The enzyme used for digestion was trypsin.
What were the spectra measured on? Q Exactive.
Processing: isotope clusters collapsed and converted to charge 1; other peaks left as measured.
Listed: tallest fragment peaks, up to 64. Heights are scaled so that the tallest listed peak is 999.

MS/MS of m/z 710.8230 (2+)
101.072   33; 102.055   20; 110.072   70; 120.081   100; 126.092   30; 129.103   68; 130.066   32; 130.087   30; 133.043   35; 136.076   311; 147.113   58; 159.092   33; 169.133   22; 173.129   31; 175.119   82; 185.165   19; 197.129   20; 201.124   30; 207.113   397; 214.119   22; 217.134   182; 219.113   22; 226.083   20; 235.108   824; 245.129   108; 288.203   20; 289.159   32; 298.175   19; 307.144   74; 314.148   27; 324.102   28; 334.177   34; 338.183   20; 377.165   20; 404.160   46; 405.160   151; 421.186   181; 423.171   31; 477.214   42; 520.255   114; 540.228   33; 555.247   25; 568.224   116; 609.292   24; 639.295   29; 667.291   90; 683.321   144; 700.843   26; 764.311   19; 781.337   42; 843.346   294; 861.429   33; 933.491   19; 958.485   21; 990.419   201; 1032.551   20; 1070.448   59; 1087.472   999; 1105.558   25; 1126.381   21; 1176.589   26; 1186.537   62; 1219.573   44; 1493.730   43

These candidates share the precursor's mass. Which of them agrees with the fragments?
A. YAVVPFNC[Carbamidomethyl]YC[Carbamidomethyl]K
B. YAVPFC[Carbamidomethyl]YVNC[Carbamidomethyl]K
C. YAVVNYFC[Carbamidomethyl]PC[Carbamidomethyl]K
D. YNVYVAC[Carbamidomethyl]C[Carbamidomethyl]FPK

(B)

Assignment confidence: 99%
Explained peaks:
y8: 1087.472
b2: 235.108
a2: 207.113
imm Y: 136.076
y6: 843.346
y7: 990.419
int(PF-CO): 217.134
y3: 421.186
int(PFC[Carbamidomethyl]): 405.160
y5: 683.321
int(PFC[Carbamidomethyl]Y): 568.224
y4: 520.255
int(PF): 245.129
imm F: 120.081
int(PFC[Carbamidomethyl]YV): 667.291
y2: 307.144
y1-H2O: 129.103
y9: 1186.537
y8-NH3: 1070.448
y1: 147.113
y3-NH3: 404.160
int(PFC[Carbamidomethyl]YVN): 781.337
imm C(cam): 133.043
b3: 334.177
int(C[Carbamidomethyl]YV): 423.171
y1-NH3: 130.087
int(C[Carbamidomethyl]Y): 324.102
int(VN): 214.119
int(VP-CO): 169.133
int(VP): 197.129